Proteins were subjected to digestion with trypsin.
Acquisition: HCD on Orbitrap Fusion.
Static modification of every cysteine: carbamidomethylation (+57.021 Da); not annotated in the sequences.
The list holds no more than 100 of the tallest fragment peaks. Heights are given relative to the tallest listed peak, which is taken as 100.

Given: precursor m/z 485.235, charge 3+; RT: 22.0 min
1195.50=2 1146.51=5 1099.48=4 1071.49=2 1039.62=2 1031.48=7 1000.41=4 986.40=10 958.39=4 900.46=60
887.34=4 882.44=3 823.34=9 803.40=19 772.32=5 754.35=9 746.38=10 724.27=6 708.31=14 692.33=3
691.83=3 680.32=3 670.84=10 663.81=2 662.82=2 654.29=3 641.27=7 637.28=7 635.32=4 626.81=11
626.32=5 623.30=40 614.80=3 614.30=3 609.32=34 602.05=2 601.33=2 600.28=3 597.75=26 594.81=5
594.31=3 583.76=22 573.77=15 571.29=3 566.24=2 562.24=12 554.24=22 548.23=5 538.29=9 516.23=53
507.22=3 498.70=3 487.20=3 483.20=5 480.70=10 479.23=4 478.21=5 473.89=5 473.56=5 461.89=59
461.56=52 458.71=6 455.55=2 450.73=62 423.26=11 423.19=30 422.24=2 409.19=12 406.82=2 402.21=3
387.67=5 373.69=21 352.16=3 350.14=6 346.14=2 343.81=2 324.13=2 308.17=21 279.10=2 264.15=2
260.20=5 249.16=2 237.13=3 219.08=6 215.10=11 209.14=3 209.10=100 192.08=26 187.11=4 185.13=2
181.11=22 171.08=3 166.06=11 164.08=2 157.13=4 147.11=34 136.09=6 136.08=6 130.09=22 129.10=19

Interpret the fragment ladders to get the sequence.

Precursor: m/z 485.235; charge: 3+; neutral mass: 1452.683 Da.

y series read C-terminus first; origin at water plus a proton (19.018):
y1 147.11: +128.09 = K
y2 260.20: +113.09 = L/I
y3 423.26: +163.06 = Y
y4 538.29: +115.03 = D
y5 609.32: +71.03 = A
y6 746.38: +137.06 = H
y7 803.40: +57.02 = G
y8 900.46: +97.06 = P
y10 1146.51: +246.05 = tentatively D + M, order unknown
From the end of the y ladder to the whole peptide (MH+): 307.18 = an unresolved gap

b-ion ladder, read starting at the N-terminus, from a single proton (1.007):
b2 209.10: +208.09 = tentatively A + H, order unknown
b3 308.17: +99.07 = V
b4 423.19: +115.02 = D
b5 554.24: +131.05 = M
b7 708.31: +154.07 = tentatively G + P, order unknown

That gives <208.09>VDMPGHADYLK; these steps do not settle the rest. Any L could be I.

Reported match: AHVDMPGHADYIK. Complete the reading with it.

The gap of 208.09 is AH, calculated 208.096.
Peptide mass: 1452.682 Da (calculated).

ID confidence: 99%
Labelled peaks: b2+ (209.10), y8++ (450.73), y8+ (900.46), y12+++ iso1 (461.89), y12+++ (461.56), y11++ (623.30), y1+ (147.11), y5+ (609.32), b4+ (423.19), b11++ (597.75), a2+ (181.11), y1-NH3+ (130.09), b5+ (554.24), b3+ (308.17), y6++ (373.69), y1-H2O+ (129.10), y7+ (803.40), y10++ (573.77), b7+ (708.31), VD internal (215.10), y3+ (423.26), y6+ (746.38), y4+ (538.29), ADY internal (350.14), imm(Y) (136.08), b9++ (458.71), y10+ (1146.51), y2+ (260.20), HVDM internal (483.20), prec-H2O+++ (479.23), VD-CO internal (187.11), y11-H2O++ iso1 (614.80), y12++ iso1 (692.33), HV-CO internal (209.14), y8-H2O+ (882.44), HV internal (237.13), a7+ (680.32), y12++ (691.83), b12++ (654.29), y7++ (402.21), y11-H2O++ (614.30), HVD internal (352.16), VDM internal (346.14), DY internal (279.10)